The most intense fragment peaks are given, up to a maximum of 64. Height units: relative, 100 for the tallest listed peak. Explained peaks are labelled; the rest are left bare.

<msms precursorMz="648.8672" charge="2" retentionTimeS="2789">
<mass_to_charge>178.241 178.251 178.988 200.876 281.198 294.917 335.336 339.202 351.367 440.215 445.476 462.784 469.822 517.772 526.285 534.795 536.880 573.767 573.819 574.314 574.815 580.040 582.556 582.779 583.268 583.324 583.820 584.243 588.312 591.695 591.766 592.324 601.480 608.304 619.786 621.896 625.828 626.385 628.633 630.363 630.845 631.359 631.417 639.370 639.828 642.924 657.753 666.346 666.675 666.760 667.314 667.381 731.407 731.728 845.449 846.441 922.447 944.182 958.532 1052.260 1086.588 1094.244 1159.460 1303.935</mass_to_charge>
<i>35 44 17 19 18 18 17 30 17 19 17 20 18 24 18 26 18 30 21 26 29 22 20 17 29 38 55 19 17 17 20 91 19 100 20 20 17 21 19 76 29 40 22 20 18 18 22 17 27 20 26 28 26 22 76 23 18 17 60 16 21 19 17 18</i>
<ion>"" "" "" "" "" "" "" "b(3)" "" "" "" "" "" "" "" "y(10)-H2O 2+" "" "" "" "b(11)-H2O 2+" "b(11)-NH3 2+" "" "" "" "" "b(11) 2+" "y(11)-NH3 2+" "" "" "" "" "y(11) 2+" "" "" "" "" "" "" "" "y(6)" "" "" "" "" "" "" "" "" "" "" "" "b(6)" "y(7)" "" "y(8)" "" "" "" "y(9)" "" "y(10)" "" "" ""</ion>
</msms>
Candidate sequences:
1. LPQLNTPSRSAL (confident)
Modifications: none; Chemical formula: C56H97N17O18; Theoretical neutral mass: 1295.7197 Da; Mass error: +0.1 ppm; Bond coverage: 7 of 11

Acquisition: Species sampled: Homo sapiens. No protease was used to prepare these peptides. Fragmentation was carried out by CID.